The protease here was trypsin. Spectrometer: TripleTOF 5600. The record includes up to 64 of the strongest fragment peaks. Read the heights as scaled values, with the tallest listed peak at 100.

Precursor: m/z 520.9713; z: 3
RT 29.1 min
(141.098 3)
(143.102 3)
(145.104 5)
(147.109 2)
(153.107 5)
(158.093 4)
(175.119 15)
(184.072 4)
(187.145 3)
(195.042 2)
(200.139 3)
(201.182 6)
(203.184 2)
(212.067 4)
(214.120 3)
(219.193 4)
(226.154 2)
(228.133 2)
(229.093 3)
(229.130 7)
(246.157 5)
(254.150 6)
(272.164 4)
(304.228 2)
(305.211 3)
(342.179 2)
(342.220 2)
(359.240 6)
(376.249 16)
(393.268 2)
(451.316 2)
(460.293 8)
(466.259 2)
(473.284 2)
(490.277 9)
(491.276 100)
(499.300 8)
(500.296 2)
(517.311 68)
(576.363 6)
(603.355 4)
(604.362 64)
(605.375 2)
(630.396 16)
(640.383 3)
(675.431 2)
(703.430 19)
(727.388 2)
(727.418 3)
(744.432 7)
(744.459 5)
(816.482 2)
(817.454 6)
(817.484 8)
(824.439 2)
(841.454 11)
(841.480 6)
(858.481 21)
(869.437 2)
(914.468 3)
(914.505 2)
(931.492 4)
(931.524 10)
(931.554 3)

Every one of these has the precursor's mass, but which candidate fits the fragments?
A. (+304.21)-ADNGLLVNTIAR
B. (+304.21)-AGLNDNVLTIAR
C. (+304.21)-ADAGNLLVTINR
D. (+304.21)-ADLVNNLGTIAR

D
Matches (b and y ions) = 6 for A, 5 for B, 4 for C and 14 for D.

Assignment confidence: firm, 99%
Assignments:
175.119: y1
246.157: y2
359.240: y3
460.293: y4
517.311: y5
630.396: y6
744.432: y7
858.481: y8
376.249: b1
491.276: b2
604.362: b3
703.430: b4
817.484: b5
931.524: b6
158.093: y1-NH3
229.130: y2-NH3
499.300: y5-H2O
727.418: y7-NH3
841.454: y8-NH3
576.363: a3
675.431: a4
200.139: int(NL-CO)
214.120: int(VN)
228.133: int(NL)
229.093: int(NN)
342.179: int(NNL)
305.211: intact tag